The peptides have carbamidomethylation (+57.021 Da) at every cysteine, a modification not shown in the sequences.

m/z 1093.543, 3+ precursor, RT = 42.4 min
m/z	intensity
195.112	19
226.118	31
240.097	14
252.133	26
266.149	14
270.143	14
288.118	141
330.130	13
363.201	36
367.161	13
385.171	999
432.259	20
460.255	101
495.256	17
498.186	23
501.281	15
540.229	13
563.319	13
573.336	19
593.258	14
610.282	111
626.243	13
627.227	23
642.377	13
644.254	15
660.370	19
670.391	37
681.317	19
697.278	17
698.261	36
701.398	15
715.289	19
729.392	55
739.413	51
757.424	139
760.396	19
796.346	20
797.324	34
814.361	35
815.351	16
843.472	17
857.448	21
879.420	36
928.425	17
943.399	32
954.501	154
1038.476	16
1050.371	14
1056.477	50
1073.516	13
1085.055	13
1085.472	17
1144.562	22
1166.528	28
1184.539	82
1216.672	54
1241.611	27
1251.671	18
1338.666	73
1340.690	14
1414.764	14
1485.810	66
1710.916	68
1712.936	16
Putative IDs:
* QQEEEAVELQPPPPAPLSPPPPAPTAPQPPGD [fairly high, 90%]
PTMs: none
Chemical formula: C147H224N36O49
Explained intensity: 70%
Cleavages seen: 14 of 31
Organism: Homo sapiens
Residues the ladder does not order: Q1-E5, P11-S18, P21-A23, P24-T25, P27-Q28, P30-D32
What each peak is:
| m/z | ion |
|---|---|
| 288.118 | y3 |
| 385.171 | y4 |
| 610.282 | y6 |
| 681.317 | y7 |
| 879.420 | y9 |
| 1144.562 | y12 |
| 1241.611 | y13 |
| 1338.666 | y14 |
| 644.254 | b5 |
| 715.289 | b6 |
| 814.361 | b7 |
| 943.399 | b8 |
| 1056.477 | b9 |
| 1184.539 | b10 |
| 367.161 | y4-H2O |
| 593.258 | y6-NH3 |
| 240.097 | b2-NH3 |
| 498.186 | b4-NH3 |
| 626.243 | b5-H2O |
| 627.227 | b5-NH3 |
| 697.278 | b6-H2O |
| 698.261 | b6-NH3 |
| 796.346 | b7-H2O |
| 797.324 | b7-NH3 |
| 1038.476 | b9-H2O |
| 1166.528 | b10-H2O |
| 195.112 | internal PP |
| 226.118 | internal QP |
| 252.133 | internal PPG |
| 266.149 | internal PPA |
| 270.143 | internal APT |
| 330.130 | internal EEA |
| 363.201 | internal PPPA |
| 460.255 | internal PPPPA |
| 495.256 | internal PTAPQ |
| 563.319 | internal PPAPLS |
| 573.336 | internal PPPAPL |

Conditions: Source organism: Homo sapiens. The spectra were recorded with HCD fragmentation.